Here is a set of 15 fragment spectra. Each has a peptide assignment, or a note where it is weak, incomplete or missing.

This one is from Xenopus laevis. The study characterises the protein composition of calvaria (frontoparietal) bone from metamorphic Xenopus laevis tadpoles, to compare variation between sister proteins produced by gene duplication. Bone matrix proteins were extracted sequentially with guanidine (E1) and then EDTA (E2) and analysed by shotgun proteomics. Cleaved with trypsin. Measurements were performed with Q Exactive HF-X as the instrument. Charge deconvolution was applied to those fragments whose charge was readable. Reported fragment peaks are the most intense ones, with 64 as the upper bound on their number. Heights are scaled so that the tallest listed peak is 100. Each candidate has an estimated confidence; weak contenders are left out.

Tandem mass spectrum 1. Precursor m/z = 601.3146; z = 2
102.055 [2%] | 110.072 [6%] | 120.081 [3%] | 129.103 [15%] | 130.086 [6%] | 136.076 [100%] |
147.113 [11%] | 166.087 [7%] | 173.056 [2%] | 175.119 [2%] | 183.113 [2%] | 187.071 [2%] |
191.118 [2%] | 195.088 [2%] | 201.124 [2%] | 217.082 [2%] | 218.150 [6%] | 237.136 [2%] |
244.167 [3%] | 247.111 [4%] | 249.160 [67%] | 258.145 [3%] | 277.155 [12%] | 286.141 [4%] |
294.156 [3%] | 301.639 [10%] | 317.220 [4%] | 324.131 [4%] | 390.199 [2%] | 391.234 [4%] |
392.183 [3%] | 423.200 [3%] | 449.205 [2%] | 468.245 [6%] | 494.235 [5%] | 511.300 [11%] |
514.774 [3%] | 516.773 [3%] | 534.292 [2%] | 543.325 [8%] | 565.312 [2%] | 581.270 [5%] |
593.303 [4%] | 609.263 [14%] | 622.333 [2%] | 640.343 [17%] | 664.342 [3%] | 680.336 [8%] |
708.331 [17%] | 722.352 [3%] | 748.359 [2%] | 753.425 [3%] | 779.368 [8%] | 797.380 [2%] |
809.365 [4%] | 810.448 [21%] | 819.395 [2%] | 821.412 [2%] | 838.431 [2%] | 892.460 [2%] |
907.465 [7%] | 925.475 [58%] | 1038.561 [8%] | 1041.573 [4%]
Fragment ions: 147.113 -> y1, 218.150 -> y2, 317.220 -> y3, 511.300 -> y5, 640.343 -> y6, 753.425 -> y7, 810.448 -> y8, 925.475 -> y9, 1038.561 -> y10, 277.155 -> b2, 392.183 -> b3, 449.205 -> b4, 748.359 -> b7, 129.103 -> y1-H2O, 130.086 -> y1-NH3, 201.124 -> y2-NH3, 622.333 -> y6-H2O, 907.465 -> y9-H2O, 249.160 -> a2, 173.056 -> int DG, 187.071 -> int EG, 195.088 -> int GH, 237.136 -> int HV, 286.141 -> int LDG, 294.156 -> int GHV, 324.131 -> int EGH, 423.200 -> int EGHV, 102.055 -> imm E, 110.072 -> imm H, 136.076 -> imm Y
Top candidate: YLDGIEGHVAK (near certain, 99%)

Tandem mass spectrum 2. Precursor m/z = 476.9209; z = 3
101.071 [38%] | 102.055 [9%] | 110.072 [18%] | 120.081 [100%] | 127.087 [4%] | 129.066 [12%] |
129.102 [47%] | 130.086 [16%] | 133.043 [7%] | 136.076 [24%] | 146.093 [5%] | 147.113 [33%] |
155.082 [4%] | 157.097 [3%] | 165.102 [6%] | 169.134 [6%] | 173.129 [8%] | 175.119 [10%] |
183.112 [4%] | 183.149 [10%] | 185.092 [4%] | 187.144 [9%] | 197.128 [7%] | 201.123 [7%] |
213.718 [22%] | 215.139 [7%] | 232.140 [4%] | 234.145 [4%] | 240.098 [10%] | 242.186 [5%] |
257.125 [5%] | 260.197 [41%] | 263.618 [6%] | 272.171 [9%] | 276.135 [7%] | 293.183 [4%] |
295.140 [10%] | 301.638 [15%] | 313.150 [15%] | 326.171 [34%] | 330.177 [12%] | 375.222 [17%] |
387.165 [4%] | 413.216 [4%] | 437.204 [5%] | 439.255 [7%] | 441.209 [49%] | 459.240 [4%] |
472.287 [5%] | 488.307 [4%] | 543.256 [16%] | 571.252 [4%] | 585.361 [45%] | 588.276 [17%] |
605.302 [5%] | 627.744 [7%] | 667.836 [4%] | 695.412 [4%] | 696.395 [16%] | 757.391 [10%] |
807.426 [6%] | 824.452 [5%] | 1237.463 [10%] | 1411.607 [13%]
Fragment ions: 147.113 -> y1, 260.197 -> y2, 375.222 -> y3, 488.307 -> y4, 585.361 -> y5, 293.183 -> y5 2+, 185.092 -> b2, 313.150 -> b3, 441.209 -> b4, 588.276 -> b5, 129.102 -> y1-H2O, 130.086 -> y1-NH3, 242.186 -> y2-H2O, 695.412 -> y6-H2O, 696.395 -> y6-NH3, 824.452 -> y7-NH3, 295.140 -> b3-H2O, 571.252 -> b5-NH3, 157.097 -> a2, 413.216 -> a4, 257.125 -> int QQ, 276.135 -> int QF, 326.171 -> int PID, 439.255 -> int PIDL, 101.071 -> imm Q, 120.081 -> imm F
Top candidate: PSQQFQQPIDLK (near certain, 99%)

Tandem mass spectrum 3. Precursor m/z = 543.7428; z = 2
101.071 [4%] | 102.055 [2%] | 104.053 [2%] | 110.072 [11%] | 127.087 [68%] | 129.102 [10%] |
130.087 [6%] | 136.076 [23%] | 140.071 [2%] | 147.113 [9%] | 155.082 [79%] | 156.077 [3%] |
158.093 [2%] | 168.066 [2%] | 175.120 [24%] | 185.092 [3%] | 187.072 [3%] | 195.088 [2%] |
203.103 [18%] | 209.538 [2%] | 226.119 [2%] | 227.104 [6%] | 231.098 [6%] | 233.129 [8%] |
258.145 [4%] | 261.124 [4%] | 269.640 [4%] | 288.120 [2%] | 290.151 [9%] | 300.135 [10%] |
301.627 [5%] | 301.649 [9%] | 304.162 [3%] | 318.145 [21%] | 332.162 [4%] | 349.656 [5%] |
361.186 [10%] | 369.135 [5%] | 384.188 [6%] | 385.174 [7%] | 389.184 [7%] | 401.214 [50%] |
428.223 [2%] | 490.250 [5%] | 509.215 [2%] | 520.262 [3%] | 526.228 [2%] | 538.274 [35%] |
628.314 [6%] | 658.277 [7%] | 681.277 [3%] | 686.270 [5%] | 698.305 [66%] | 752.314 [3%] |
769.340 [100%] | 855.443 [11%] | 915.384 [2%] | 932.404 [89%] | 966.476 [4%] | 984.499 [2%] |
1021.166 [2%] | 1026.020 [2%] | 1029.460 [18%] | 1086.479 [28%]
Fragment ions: 175.120 -> y1, 304.162 -> y2, 401.214 -> y3, 538.274 -> y4, 269.640 -> y4 2+, 698.305 -> y5, 349.656 -> y5 2+, 769.340 -> y6, 385.174 -> y6 2+, 932.404 -> y7, 1029.460 -> y8, 155.082 -> b2, 318.145 -> b3, 389.184 -> b4, 686.270 -> b6, 158.093 -> y1-NH3, 384.188 -> y3-NH3, 520.262 -> y4-H2O, 261.124 -> y4-NH3 2+, 681.277 -> y5-NH3, 752.314 -> y6-NH3, 915.384 -> y7-NH3, 300.135 -> b3-H2O, 127.087 -> a2, 290.151 -> a3, 361.186 -> a4, 658.277 -> a6, 1086.479 -> p, 227.104 -> int PE, 332.162 -> int PYA, 369.135 -> int AC(cam)H, 102.055 -> imm E, 110.072 -> imm H, 136.076 -> imm Y
Top candidate: GPYAC(cam)HPER (near certain, 99%)

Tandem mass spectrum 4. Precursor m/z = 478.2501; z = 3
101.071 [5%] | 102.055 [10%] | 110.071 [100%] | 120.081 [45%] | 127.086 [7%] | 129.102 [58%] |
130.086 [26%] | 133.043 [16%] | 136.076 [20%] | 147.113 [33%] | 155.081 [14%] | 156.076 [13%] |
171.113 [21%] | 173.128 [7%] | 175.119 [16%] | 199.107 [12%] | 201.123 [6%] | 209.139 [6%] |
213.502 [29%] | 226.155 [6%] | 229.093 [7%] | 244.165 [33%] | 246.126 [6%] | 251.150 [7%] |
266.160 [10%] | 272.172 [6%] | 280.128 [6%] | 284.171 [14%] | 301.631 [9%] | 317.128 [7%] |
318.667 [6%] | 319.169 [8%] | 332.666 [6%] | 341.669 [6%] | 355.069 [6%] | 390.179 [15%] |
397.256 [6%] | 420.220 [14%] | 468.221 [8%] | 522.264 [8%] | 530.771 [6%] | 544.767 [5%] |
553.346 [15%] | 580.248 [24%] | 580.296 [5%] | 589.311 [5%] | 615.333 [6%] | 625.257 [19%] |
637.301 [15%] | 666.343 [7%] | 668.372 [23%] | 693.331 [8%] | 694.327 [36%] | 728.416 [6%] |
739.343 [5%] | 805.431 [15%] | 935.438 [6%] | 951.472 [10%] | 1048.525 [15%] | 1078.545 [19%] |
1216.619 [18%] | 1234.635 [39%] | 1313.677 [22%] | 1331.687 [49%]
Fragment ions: 147.113 -> y1, 284.171 -> y2, 397.256 -> y3, 553.346 -> y5, 668.372 -> y6, 805.431 -> y7, 1078.545 -> y9, 589.311 -> y10 2+, 1234.635 -> y11, 1331.687 -> y12, 666.343 -> y12 2+, 199.107 -> b2, 129.102 -> y1-H2O, 130.086 -> y1-NH3, 266.160 -> y2-H2O, 171.113 -> a2, 317.128 -> int GVC(cam), 110.071 -> imm H, 133.043 -> imm C(cam)
Top candidate: TPGVC(cam)LHN(deam)GVLHK (near certain, 99%)

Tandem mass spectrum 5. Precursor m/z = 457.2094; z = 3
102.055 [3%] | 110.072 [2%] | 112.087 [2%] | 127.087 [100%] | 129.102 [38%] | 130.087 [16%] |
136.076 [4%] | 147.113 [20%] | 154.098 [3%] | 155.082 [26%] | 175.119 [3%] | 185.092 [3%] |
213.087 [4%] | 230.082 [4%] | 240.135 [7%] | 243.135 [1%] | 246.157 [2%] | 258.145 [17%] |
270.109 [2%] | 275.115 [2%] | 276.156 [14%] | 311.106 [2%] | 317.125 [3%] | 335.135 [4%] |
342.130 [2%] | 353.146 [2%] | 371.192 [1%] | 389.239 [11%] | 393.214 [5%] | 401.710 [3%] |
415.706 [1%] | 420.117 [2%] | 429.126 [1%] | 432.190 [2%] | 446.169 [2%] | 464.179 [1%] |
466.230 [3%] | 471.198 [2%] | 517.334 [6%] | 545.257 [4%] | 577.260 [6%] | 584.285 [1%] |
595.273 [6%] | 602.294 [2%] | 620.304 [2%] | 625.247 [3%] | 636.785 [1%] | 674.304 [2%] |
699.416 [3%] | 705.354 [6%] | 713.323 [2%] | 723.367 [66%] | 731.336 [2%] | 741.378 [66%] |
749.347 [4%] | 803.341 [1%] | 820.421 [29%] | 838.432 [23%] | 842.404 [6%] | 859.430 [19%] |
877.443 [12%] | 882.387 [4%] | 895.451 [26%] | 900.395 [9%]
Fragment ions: 147.113 -> y1, 276.156 -> y2, 545.257 -> y5, 674.304 -> y6, 803.341 -> y7, 900.395 -> y8, 636.785 -> y11 2+, 213.087 -> b2, 342.130 -> b3, 882.387 -> b8, 129.102 -> y1-H2O, 130.087 -> y1-NH3, 258.145 -> y2-H2O, 185.092 -> a2, 102.055 -> imm E
Top candidate: PDEKPEEGPDEK (near certain, 99%)

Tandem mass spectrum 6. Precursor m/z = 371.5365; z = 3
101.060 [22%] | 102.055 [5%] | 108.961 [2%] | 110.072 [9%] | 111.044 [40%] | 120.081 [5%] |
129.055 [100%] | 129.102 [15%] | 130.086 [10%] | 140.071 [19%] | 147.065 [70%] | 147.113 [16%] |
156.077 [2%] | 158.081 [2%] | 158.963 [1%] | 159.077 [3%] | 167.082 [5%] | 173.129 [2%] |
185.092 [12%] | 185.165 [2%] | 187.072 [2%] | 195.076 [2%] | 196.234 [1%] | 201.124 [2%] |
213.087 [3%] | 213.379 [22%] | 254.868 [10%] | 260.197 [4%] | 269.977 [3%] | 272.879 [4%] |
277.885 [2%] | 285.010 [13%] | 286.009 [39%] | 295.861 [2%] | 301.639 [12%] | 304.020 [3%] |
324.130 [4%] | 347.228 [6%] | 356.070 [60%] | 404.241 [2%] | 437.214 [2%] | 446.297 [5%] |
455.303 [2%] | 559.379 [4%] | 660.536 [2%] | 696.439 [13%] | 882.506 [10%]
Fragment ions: 147.113 -> y1, 260.197 -> y2, 347.228 -> y3, 446.297 -> y4, 559.379 -> y5, 696.439 -> y6, 882.506 -> y8, 129.102 -> y1-H2O, 130.086 -> y1-NH3, 404.241 -> y7-H2O 2+, 213.087 -> b2-H2O, 102.055 -> a1, 110.072 -> imm H
Top candidate: ETGEHIVSIK (near certain, 99%)

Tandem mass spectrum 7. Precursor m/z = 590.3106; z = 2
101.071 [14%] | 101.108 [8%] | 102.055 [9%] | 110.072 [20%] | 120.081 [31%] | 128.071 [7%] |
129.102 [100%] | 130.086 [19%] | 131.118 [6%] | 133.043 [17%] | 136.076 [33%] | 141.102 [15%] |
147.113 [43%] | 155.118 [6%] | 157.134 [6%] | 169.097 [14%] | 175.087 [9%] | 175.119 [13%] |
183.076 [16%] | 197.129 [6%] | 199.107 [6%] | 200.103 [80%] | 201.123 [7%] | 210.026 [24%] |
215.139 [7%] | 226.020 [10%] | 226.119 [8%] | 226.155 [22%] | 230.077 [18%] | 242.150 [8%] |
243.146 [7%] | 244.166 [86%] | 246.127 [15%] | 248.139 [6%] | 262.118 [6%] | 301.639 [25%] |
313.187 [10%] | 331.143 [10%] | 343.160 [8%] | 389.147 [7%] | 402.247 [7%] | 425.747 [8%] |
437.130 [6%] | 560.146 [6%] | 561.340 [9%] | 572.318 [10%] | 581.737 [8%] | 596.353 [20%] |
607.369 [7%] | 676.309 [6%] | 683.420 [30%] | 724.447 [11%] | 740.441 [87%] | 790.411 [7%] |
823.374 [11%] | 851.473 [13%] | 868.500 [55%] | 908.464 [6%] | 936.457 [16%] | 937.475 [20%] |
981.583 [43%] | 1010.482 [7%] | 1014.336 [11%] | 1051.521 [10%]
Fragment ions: 147.113 -> y1, 244.166 -> y2, 561.340 -> y5, 790.411 -> y7, 937.475 -> y8, 1051.521 -> y9, 243.146 -> b2, 676.309 -> b6, 823.374 -> b7, 936.457 -> b8, 129.102 -> y1-H2O, 130.086 -> y1-NH3, 226.155 -> y2-H2O, 226.119 -> b2-NH3, 101.108 -> a1, 908.464 -> a8, 120.081 -> imm F
Top candidate: KNFNN(deam)GFLPK (very likely, 90%) or KNFN(deam)NGFLPK (long shot, 10%)
These differ only in where the modification sits.

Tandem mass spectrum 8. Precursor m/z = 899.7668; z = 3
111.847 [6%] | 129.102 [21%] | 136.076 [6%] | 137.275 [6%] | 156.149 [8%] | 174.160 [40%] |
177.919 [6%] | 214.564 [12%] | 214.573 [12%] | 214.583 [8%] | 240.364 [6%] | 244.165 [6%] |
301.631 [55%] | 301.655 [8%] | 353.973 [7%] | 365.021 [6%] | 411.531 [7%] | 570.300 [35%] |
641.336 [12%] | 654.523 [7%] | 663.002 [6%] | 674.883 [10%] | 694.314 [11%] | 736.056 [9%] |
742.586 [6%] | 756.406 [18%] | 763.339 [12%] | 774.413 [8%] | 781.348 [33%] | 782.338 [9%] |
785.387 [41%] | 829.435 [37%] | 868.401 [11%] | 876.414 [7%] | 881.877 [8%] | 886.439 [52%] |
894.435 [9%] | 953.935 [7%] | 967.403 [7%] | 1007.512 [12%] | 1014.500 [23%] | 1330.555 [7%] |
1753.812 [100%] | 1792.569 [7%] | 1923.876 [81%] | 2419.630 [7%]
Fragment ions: 570.300 -> y6, 641.336 -> y7, 785.387 -> y9, 886.439 -> y10, 1014.500 -> y12, 1753.812 -> y20, 1923.876 -> y22, 774.413 -> b8, 868.401 -> y20-H2O 2+, 953.935 -> y22-NH3 2+, 756.406 -> b8-H2O
Top candidate: GFTGLQGLP(ox)GPP(ox)GTAGDQGATGSAGPSGPR (long shot, 35%)

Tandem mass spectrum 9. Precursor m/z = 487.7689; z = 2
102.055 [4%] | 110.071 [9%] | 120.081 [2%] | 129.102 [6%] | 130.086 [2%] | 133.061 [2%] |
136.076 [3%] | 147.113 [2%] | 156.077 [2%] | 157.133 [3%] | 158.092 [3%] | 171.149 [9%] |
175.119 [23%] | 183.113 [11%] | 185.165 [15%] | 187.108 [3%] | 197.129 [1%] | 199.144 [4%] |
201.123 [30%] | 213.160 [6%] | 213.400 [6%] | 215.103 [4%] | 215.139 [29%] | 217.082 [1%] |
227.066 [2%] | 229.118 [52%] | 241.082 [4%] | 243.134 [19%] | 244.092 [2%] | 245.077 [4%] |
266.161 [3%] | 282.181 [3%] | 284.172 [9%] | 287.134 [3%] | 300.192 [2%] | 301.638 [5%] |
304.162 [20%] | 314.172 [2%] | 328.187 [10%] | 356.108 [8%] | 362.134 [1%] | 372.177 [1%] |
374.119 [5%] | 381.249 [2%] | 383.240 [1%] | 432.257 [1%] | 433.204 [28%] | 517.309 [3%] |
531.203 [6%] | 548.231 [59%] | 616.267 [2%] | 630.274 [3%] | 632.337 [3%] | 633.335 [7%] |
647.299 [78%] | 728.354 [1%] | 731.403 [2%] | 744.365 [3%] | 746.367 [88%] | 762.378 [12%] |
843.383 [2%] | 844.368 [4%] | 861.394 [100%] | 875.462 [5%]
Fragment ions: 147.113 -> y1, 284.172 -> y2, 383.240 -> y3, 633.335 -> y5, 762.378 -> y6, 875.462 -> y7, 213.160 -> b2, 129.102 -> y1-H2O, 130.086 -> y1-NH3, 266.161 -> y2-H2O, 744.365 -> y6-H2O, 185.165 -> a2, 102.055 -> imm E, 110.071 -> imm H, 136.076 -> imm Y
Top candidate: VLESYVHK (very likely, 90%)

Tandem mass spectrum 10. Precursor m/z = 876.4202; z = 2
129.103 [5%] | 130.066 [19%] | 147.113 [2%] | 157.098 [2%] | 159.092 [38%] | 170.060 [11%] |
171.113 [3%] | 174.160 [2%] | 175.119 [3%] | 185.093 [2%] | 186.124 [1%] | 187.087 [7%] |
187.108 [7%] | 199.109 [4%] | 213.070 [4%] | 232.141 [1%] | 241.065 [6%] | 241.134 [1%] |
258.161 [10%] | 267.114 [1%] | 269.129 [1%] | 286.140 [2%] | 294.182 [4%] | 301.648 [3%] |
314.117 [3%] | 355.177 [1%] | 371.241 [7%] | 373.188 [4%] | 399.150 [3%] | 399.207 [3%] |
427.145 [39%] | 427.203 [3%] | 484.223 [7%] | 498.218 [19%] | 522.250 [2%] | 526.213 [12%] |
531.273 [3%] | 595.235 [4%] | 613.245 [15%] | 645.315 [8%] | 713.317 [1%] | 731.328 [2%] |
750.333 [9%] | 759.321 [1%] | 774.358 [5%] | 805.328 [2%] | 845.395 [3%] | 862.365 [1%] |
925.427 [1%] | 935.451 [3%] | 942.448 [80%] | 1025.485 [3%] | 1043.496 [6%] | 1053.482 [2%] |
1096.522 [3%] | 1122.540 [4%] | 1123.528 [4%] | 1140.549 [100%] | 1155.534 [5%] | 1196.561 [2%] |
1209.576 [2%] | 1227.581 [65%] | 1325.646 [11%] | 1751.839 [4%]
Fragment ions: 147.113 -> y1, 294.182 -> y2, 750.333 -> y6, 935.451 -> y8, 1155.534 -> y10, 1325.646 -> y12, 314.117 -> b3, 427.203 -> b4, 484.223 -> b5, 129.103 -> y1-H2O, 399.207 -> a4, 1751.839 -> p
Top candidate: C(pyrocam)VAIGLGYGKPEDDFK (toss-up, 40%)

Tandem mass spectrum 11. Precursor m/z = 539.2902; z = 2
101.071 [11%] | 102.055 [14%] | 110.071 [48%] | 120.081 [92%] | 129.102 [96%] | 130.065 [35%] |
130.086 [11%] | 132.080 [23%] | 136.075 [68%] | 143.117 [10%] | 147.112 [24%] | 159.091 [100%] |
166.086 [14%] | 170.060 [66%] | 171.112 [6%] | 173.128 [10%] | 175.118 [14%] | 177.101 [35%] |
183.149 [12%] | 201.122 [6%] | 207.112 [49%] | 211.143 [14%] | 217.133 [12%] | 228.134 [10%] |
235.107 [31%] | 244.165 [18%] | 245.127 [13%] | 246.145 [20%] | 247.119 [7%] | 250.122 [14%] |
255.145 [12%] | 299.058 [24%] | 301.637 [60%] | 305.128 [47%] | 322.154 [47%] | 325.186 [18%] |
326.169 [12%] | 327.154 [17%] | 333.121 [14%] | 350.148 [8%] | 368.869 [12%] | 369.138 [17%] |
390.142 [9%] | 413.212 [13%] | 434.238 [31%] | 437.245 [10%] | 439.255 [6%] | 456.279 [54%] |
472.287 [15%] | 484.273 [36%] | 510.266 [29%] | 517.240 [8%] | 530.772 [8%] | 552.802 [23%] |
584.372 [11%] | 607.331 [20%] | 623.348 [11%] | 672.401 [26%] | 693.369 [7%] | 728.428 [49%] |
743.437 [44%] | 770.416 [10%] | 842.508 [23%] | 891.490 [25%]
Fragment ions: 246.145 -> y2, 456.279 -> y4, 584.372 -> y5, 728.428 -> y7, 891.490 -> y8, 350.148 -> b2, 228.134 -> y2-H2O, 439.255 -> y4-NH3, 437.245 -> y8-H2O 2+, 322.154 -> a2, 530.772 -> p-NH3 2+, 325.186 -> int PLN, 136.075 -> imm Y, 159.091 -> imm W
Top candidate: WYGSKPLNL (very likely, 85%)

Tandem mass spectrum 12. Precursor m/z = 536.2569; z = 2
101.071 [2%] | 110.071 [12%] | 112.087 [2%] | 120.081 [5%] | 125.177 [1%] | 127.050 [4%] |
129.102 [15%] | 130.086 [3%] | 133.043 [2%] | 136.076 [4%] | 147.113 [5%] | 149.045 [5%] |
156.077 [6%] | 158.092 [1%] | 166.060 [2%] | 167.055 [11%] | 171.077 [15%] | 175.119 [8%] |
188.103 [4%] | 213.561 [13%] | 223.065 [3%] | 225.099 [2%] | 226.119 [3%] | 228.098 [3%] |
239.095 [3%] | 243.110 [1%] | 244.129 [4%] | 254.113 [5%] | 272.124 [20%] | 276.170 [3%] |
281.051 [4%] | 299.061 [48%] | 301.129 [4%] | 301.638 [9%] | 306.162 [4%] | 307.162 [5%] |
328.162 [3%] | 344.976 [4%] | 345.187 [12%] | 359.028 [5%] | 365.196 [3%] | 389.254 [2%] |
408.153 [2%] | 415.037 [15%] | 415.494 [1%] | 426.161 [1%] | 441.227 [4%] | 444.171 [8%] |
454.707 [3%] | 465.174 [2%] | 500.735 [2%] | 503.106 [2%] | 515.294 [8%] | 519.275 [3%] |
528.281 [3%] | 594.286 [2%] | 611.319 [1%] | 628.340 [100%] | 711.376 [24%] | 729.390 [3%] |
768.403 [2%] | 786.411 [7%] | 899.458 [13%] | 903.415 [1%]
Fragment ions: 175.119 -> y1, 345.187 -> y3, 515.294 -> y5, 628.340 -> y6, 729.390 -> y7, 365.196 -> y7 2+, 786.411 -> y8, 899.458 -> y9, 444.171 -> b5, 158.092 -> y1-NH3, 328.162 -> y3-NH3, 611.319 -> y6-NH3, 306.162 -> y6-NH3 2+, 711.376 -> y7-H2O, 768.403 -> y8-H2O, 441.227 -> y9-H2O 2+, 426.161 -> b5-H2O, 171.077 -> int P(ox)G, 254.113 -> int P(ox)GT-H2O, 272.124 -> int P(ox)GT, 112.087 -> imm R-NH3
Top candidate: GDP(ox)GTP(ox)GIP(ox)GR (likely, 75%)

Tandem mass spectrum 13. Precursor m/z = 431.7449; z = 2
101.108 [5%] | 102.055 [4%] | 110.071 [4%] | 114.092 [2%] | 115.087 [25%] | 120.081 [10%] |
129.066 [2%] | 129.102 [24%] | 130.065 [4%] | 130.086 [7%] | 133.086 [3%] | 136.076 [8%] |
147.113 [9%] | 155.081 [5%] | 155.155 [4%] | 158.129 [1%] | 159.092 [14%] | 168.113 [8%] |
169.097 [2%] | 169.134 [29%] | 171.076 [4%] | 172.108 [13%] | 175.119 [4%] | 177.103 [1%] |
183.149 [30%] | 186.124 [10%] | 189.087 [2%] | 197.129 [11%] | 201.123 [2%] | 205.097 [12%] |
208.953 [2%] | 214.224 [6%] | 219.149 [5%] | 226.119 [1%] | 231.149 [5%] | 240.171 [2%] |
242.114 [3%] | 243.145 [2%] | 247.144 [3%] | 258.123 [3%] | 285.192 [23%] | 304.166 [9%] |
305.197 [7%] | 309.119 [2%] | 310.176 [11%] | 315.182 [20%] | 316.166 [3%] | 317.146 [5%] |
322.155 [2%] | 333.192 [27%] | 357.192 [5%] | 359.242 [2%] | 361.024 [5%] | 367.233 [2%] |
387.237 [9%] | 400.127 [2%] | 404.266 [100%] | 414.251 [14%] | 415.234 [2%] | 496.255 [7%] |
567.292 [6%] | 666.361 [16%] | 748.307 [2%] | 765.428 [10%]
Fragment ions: 147.113 -> y1, 310.176 -> y2, 496.255 -> y3, 567.292 -> y4, 666.361 -> y5, 765.428 -> y6, 197.129 -> b2, 367.233 -> b4, 129.102 -> y1-H2O, 130.086 -> y1-NH3, 169.134 -> a2, 357.192 -> int VAW, 101.108 -> imm K, 136.076 -> imm Y, 159.092 -> imm W
Top candidate: PVVAWYK (near certain, 99%)

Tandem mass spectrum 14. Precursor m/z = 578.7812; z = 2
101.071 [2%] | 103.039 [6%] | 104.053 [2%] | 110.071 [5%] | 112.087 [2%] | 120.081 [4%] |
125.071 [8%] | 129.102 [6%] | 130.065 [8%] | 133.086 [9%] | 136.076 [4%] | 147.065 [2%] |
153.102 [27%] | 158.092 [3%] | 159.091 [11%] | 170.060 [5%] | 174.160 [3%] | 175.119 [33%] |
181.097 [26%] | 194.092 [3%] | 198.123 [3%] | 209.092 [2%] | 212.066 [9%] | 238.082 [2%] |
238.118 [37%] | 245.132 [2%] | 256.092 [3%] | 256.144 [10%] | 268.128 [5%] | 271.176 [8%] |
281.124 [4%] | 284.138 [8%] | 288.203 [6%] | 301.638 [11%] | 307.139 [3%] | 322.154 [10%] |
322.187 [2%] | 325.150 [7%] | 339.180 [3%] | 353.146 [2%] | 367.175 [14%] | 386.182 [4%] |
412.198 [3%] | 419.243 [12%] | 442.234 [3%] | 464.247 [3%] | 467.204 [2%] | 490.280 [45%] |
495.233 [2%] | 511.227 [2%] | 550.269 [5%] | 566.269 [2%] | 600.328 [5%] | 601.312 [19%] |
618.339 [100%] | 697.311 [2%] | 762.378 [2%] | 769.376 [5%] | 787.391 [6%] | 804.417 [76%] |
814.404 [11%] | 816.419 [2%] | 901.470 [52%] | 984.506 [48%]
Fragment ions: 175.119 -> y1, 288.203 -> y2, 419.243 -> y3, 490.280 -> y4, 618.339 -> y5, 804.417 -> y6, 901.470 -> y7, 984.506 -> y8, 550.269 -> y9 2+, 256.092 -> b3, 353.146 -> b4, 158.092 -> y1-NH3, 271.176 -> y2-NH3, 601.312 -> y5-NH3, 787.391 -> y6-NH3, 238.082 -> b3-H2O, 325.150 -> a4, 153.102 -> int T(-h2o)P-CO, 181.097 -> int T(-h2o)P, 245.132 -> int ML, 256.144 -> int PW-CO, 284.138 -> int PW, 367.175 -> int T(-h2o)PW, 386.182 -> int WQA, 412.198 -> int PWQ, 495.233 -> int T(-h2o)PWQ, 101.071 -> imm Q, 104.053 -> imm M, 112.087 -> imm R-NH3, 159.091 -> imm W
Top candidate: GDT(-h2o)PWQAMLR (likely, 80%) or GD(-h2o)TPWQAMLR (long shot, 5%)
These differ only in where the modification sits.

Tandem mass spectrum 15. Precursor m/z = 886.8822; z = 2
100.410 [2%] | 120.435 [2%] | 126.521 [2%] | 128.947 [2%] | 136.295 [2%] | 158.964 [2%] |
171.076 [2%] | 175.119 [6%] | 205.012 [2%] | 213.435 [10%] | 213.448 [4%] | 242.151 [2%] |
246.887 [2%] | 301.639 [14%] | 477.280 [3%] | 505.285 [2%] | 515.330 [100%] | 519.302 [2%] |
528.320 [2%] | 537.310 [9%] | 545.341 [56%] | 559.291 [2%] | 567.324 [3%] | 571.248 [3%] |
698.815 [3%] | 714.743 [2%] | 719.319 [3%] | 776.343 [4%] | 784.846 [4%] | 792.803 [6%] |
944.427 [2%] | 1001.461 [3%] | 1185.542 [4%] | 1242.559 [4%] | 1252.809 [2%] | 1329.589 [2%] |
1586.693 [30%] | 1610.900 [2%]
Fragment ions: 719.319 -> y7, 776.343 -> y8, 944.427 -> y10, 1001.461 -> y11, 1185.542 -> y13, 1242.559 -> y14, 1329.589 -> y15, 1586.693 -> y18, 784.846 -> y18-H2O 2+
Top candidate: GEP(ox)GSSGPSGPAGP(ox)SGEEGK (toss-up, 40%)